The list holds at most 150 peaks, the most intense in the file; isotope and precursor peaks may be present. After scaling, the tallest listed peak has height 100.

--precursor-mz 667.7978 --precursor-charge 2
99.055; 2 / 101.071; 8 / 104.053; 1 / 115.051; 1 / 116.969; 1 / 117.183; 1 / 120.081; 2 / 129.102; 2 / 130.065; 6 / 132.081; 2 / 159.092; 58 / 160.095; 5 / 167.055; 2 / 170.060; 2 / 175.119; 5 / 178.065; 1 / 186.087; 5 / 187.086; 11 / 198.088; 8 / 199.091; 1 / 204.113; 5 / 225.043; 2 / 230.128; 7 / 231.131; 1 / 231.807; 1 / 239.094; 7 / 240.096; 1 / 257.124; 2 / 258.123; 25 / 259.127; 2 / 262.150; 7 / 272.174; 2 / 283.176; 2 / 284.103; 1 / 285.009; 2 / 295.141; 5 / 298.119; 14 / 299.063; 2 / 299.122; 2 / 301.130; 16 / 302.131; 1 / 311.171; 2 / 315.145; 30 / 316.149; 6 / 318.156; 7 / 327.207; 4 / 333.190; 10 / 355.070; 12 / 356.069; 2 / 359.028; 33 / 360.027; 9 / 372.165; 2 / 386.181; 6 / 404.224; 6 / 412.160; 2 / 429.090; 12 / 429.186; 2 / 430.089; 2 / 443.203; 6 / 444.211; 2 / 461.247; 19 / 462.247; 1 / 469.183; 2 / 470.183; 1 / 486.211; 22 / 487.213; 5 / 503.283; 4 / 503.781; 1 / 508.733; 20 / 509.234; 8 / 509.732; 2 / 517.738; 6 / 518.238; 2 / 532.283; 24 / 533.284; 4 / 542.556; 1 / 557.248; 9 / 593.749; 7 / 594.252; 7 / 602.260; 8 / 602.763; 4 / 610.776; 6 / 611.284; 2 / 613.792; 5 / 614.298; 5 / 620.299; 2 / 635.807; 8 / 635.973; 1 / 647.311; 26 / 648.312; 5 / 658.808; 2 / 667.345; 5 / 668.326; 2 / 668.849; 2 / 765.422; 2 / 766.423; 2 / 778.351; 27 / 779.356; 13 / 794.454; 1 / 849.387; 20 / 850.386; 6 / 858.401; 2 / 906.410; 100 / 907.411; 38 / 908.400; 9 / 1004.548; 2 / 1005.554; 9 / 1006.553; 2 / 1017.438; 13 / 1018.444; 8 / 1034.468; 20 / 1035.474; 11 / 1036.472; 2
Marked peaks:
y1 175.12
y2 262.15
y3 333.19
y4 404.22
y5 461.25
y6 532.28
y7 647.31
y8 778.35
y9 849.39
y10 906.41
y11 1034.47
y11 2+ 517.74
y12 2+ 610.78
b1 115.05
b2 301.13
b3 429.19
b4 486.21
b5 557.25
y11-NH3 1017.44
y11-H2O 2+ 508.73
y12-NH3 2+ 602.26
b3-NH3 412.16
b4-NH3 469.18
internal-QG 186.09
internal-QGA 257.12
internal-WQ 315.15
internal-WQG 372.17
internal-WQGA 443.20
immonium Q 101.07
immonium M 104.05
immonium W 159.09
immonium W isotope 160.10
b2 isotope 302.13
internal-WQ isotope 316.15
y5 isotope 462.25
b4-NH3 isotope 470.18
b4 isotope 487.21
y11-H2O 2+ isotope 509.23
y11-H2O 2+ 2nd isotope 509.73
y11 2+ isotope 518.24
y6 isotope 533.28
y12-NH3 2+ isotope 602.76
y7 isotope 648.31
y8 isotope 779.36
y9 isotope 850.39
y10 isotope 907.41
y11-NH3 isotope 1018.44
y11 isotope 1035.47
y11 2nd isotope 1036.47
Putative peptide: (carb)-AWQGAMDAGAASR
Confidence in the match: high
Theoretical neutral mass: 1333.5833 Da | Cleavages seen: 12 of 12 | Organism: Homo sapiens | Order taken from the database: none

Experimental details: organism=Homo sapiens. The study identifies SUMO-2 target proteins whose SUMOylation changes under replication stress in human cells. U2OS cells expressing His10-SUMO-2 were treated with hydroxyurea for 0, 2 or 24 hours, with parental U2OS cells as purification control, in five biological replicates; a site-specific approach mapped SUMO-2 acceptor lysines. Recorded for this sample: strain: U2OS; extract: His10-SUMO-2 conjugate purification (denaturing). Protein cleavage by trypsin. Method used for fragmentation: HCD.